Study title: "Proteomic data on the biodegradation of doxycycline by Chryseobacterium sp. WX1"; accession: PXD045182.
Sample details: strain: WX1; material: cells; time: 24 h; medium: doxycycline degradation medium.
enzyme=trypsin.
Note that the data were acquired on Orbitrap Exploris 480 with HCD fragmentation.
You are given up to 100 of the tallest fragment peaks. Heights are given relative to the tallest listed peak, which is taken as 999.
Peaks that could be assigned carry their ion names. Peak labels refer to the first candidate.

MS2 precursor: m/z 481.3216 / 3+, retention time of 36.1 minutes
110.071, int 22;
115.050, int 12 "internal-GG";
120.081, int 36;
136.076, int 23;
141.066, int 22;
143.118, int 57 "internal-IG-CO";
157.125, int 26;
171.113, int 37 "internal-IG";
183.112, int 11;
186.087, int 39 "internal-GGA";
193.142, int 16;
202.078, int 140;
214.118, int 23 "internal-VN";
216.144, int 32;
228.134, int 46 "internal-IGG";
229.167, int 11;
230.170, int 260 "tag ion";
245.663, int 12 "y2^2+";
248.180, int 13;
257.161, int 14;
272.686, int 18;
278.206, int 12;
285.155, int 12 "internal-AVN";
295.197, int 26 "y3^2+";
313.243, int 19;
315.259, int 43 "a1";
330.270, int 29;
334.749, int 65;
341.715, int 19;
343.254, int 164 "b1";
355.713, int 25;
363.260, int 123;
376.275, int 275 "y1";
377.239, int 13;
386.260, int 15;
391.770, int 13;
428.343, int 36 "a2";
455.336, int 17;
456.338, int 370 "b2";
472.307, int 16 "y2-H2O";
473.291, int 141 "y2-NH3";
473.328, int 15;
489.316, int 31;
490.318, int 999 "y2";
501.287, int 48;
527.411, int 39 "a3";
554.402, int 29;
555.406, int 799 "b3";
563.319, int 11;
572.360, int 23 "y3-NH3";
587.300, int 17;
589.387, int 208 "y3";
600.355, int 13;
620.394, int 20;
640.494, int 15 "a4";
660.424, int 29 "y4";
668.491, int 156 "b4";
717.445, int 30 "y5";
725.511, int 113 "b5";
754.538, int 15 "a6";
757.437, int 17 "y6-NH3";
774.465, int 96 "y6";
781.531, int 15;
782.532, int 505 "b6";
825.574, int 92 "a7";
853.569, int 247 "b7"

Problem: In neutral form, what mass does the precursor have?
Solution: A neutral mass of 1440.943 Da follows from (m/z − 1.00728) × 3.

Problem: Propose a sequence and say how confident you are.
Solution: [+229.1629]-LIVIGGAVNK[+229.1629] (0.99)

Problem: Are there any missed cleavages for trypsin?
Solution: None present.